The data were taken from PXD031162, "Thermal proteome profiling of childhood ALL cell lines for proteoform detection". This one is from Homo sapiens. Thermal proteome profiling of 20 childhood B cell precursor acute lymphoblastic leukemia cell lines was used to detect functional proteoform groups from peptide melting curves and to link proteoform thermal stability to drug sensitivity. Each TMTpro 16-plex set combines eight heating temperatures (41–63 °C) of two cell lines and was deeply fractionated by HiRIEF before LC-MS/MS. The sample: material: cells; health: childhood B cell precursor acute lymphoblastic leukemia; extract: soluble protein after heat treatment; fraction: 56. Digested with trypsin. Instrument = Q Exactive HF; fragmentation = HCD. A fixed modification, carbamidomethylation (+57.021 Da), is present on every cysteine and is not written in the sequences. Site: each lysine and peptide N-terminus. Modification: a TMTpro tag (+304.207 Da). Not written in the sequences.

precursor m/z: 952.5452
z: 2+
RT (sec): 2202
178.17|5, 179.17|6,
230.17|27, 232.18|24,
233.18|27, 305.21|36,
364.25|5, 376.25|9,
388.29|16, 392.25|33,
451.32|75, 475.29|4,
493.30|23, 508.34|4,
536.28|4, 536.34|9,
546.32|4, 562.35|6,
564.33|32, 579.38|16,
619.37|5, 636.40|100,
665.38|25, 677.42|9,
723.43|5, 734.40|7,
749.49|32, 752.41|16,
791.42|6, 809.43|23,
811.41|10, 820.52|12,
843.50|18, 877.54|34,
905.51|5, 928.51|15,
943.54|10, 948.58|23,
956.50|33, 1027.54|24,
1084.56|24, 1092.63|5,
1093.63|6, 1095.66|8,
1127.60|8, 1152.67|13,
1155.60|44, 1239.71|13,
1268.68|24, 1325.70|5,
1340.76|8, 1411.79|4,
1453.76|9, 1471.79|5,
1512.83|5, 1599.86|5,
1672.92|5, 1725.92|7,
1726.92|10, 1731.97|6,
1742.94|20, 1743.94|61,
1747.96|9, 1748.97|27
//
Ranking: {"STATSGFAGAIGQK": "99%"}
Modified residues: only the fixed ones | Calculated mass: 1903.0660 Da | Error: +5.2 ppm | Explained intensity: 70% | Cleavages seen: 13 of 13 | Organism: Homo sapiens | Observed mass: 1903.076 Da | Specificity: one end was not made by the enzyme | Order not shown by the fragments: none
Explained peaks:
636.40	y3
451.32	y1
1155.60	b10
305.21	cleaved tag
877.54	y6
956.50	b7
392.25	b1
749.49	y4
564.33	b3
665.38	b4
1027.54	b8
1084.56	b9
1268.68	b11
493.30	b2
948.58	y7
809.43	b6
752.41	b5
579.38	y2
928.51	a7
1152.67	y9
1239.71	y10
820.52	y5
943.54	precursor-H2O++
1453.76	b13
536.34	a3
1340.76	y11
1127.60	a10
1095.66	y8
734.40	b5-H2O
562.35	y2-NH3
791.42	b6-H2O
1325.70	b12
364.25	a1
619.37	y3-NH3
1512.83	y13
546.32	b3-H2O
475.29	b2-H2O
1411.79	y12